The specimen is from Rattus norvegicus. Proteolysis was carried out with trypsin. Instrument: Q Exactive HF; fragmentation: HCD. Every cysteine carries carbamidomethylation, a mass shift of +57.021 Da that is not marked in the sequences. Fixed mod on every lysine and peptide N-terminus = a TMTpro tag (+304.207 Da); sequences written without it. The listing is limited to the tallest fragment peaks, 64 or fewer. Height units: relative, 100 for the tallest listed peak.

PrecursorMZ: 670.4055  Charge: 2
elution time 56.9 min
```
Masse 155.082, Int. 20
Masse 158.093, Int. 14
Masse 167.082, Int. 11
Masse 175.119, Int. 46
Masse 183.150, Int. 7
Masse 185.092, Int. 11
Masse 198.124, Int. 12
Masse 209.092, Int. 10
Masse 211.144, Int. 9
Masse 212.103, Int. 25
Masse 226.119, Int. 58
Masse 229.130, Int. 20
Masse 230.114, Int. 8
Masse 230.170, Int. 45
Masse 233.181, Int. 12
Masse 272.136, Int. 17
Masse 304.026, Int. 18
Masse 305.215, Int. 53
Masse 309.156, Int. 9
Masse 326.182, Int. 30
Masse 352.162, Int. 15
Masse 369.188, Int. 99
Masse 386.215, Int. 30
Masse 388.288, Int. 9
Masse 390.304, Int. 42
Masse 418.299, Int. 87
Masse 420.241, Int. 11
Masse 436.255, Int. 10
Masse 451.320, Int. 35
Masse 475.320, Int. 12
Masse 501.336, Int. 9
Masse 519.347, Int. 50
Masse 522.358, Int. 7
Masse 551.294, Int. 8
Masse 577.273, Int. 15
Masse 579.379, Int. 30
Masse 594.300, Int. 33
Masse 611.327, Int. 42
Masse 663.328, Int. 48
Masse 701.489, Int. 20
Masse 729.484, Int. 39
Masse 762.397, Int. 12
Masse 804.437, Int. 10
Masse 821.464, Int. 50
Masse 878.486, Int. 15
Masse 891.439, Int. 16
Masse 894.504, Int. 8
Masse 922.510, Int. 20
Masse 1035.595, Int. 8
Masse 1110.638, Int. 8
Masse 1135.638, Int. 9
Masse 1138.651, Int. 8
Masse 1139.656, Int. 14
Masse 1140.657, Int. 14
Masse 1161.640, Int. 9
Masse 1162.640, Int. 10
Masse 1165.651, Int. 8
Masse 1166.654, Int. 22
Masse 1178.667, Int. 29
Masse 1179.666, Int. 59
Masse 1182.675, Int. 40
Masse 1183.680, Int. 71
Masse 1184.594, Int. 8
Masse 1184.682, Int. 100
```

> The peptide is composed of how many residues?
It contains 9 residues.

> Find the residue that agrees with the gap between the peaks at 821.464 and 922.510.
Difference 101.046, in line with threonine (T) (residue mass 101.048).

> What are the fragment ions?
175.119 y1 +R | 386.215 y3 +PN | 611.327 y5 +PQ | 821.464 y7 +PL | 922.510 y8 +T | 418.299 b1 +L | 519.347 b2 +T | 729.484 b4 +PL | 158.093 y1-NH3 | 272.136 y2-NH3 | 369.188 y3-NH3 | 594.300 y5-NH3 | 804.437 y7-NH3 | 501.336 b2-H2O | 390.304 a1 | 701.489 a4 | 436.255 internal PLPQ | 305.215 cleaved tag

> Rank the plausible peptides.
LTPLPQPNR, probability 99%

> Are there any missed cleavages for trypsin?
No, none.